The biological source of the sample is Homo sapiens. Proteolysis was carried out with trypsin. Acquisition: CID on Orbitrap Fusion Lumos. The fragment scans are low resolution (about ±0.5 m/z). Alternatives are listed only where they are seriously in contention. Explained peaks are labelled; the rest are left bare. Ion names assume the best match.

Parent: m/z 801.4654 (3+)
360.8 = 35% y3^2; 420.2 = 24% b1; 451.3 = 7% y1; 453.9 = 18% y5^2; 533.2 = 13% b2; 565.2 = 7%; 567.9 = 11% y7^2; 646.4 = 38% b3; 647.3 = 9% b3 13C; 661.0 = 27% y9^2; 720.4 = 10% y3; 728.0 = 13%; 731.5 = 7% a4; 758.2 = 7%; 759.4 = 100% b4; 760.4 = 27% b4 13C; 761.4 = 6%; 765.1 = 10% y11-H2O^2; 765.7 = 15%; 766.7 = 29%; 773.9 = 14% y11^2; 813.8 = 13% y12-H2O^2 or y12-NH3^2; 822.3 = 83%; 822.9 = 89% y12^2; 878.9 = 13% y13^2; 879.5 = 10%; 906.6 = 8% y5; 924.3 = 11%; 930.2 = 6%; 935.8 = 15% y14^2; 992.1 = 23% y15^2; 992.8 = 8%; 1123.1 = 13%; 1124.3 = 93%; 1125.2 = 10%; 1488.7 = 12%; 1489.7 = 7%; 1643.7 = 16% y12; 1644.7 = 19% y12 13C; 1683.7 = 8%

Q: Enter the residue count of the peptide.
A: The peptide has 16 residues.

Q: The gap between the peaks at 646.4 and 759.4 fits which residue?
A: The residue mass of leucine or isoleucine (L/I) is 113.1, which matches the gap of 113.0.

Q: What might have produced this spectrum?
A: {"[TMTpro]-DILIPPEGELDADLRK[TMTpro]": 0.99}

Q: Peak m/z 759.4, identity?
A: The annotation at m/z 759.4 is b4, which stands for the first 4 residues (DILI), charge 1+.